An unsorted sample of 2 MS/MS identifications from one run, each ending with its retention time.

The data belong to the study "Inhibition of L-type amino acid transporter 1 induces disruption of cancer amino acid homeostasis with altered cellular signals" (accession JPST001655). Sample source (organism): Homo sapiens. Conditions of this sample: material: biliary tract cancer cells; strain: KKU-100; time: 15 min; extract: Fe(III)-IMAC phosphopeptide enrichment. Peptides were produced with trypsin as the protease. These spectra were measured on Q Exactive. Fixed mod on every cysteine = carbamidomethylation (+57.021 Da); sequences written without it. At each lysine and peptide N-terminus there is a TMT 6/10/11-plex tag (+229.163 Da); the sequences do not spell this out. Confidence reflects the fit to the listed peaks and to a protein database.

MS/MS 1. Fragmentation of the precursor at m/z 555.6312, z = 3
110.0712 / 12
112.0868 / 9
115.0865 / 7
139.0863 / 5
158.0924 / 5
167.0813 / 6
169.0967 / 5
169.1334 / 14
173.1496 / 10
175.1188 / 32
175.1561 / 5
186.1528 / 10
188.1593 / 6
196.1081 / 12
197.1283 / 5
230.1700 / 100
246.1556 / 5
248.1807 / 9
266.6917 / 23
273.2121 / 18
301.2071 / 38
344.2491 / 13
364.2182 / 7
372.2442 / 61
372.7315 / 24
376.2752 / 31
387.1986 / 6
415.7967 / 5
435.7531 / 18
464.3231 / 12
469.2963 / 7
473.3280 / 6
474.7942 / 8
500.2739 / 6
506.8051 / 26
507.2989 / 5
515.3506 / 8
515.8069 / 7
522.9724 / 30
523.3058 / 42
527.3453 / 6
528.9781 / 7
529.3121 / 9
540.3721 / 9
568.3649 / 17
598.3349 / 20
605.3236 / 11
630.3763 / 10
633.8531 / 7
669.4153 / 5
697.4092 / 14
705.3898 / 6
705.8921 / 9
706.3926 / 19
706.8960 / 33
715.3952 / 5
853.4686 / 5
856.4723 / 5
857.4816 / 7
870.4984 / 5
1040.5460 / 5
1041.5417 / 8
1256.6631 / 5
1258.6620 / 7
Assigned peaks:
376.2752	y1 +K
266.6917	y2²⁺ +R
372.7315	y4²⁺ +PD
301.2071	b1 +A
372.2442	b2 +A
469.2963	b3 +P
568.3649	b4 +V
697.4092	b5 +E
515.3506	y2-NH3
630.3763	y3-NH3
364.2182	y4-NH3²⁺
870.4984	y6-H3PO4
435.7531	y6-H3PO4²⁺
500.2739	y7-H3PO4²⁺
598.3349	y9-H3PO4²⁺
633.8531	y10-H3PO4²⁺
273.2121	a1
344.2491	a2
540.3721	a4
669.4153	a5
522.9724	p-H3PO4³⁺
169.0967	internal-AP
169.1334	internal-PV-CO
197.1283	internal-PV
112.0868	immonium R-NH3
230.1700	intact tag
523.3058	p-H3PO4³⁺ isotope
Peptide call: AAPVEGS(ph)PDRK, probability 99%
Elution time: 42.5 minutes

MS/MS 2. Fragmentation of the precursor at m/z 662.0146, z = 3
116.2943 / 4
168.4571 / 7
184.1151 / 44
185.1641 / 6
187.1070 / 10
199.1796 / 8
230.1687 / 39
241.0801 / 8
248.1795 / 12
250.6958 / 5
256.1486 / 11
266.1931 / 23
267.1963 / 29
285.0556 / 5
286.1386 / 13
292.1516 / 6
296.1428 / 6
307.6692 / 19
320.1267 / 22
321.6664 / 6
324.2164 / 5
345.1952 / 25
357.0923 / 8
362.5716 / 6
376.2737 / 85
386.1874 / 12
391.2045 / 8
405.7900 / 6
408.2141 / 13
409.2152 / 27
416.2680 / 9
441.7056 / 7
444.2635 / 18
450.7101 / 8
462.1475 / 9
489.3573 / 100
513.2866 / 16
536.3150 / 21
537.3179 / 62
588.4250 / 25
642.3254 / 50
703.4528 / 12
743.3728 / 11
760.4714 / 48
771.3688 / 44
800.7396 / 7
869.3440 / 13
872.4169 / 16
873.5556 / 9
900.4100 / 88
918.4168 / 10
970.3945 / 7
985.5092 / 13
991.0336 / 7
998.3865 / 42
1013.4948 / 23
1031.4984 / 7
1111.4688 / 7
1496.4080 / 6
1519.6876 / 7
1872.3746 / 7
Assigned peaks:
376.2737	y1 +K
489.3573	y2 +L
588.4250	y3 +V
703.4528	y4 +D
760.4714	y5 +G
873.5556	y6 +L
345.1952	b1 +D
444.2635	b2 +V
869.3440	b5 +S(ph)EE
998.3865	b6 +E
1111.4688	b7 +L
513.2866	b3-H3PO4
642.3254	b4-H3PO4
771.3688	b5-H3PO4
900.4100	b6-H3PO4
1013.4948	b7-H3PO4
416.2680	a2
970.3945	a6
286.1386	internal-LGD
230.1687	intact tag
Peptide call: DVS(ph)EEELLGDVLK, probability 99%
Elution time: 97.7 minutes